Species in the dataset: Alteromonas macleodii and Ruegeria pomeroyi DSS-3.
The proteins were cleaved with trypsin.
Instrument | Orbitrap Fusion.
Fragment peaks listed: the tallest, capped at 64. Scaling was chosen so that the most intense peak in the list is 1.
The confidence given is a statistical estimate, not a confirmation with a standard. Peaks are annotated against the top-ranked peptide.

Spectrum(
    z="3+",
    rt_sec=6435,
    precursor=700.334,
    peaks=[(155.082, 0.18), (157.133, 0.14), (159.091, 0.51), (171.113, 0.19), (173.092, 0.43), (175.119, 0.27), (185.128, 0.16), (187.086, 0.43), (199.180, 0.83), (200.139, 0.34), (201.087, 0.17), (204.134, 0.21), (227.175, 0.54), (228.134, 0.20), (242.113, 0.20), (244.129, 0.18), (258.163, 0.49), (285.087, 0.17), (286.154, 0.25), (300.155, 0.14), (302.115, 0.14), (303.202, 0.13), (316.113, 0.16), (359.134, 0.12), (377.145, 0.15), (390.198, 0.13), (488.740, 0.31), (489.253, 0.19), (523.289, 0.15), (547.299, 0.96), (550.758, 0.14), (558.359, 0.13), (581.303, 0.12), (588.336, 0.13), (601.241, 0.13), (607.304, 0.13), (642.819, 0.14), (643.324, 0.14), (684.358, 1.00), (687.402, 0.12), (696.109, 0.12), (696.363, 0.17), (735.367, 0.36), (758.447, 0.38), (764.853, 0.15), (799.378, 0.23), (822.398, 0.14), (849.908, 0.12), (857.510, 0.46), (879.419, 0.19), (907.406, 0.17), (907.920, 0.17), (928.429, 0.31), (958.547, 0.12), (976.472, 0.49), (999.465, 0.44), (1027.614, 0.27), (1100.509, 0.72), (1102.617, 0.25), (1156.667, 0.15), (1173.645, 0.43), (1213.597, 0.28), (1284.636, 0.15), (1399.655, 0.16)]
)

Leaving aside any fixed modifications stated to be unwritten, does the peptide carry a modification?
No reportable modification.

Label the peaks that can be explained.
- y5, 684.358
- y4, 547.299
- b10, 1100.509
- imm W, 159.091
- a2, 258.163
- b9, 999.465
- y7, 928.429
- y10, 1213.597
- y1, 175.119
- b2, 286.154
- y6, 799.378
- y16++, 907.406
- y12, 1399.655
- internal EDA, 316.113
- y11, 1284.636
- y13++, 764.853
- y11++ iso1, 643.324
- y11++, 642.819
- y9++, 550.758
- internal GLE, 300.155
- y10++, 607.304
- y15++, 849.908
- internal WDG, 359.134

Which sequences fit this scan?
VWDGLEDALTAEDHPQFR
Posterior probability: 0.99
Next best: none

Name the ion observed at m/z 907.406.
Identity of m/z 907.406: y16++ - the last 16 residues (DGLEDALTAEDHPQFR), charge 2+.

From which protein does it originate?
PD-(D/E)XK endonuclease-like domain-containing protein (SPO3872, Q5LLQ0, Ruegeria pomeroyi), residues 241 to 258.

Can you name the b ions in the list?
b2, b9 and b10.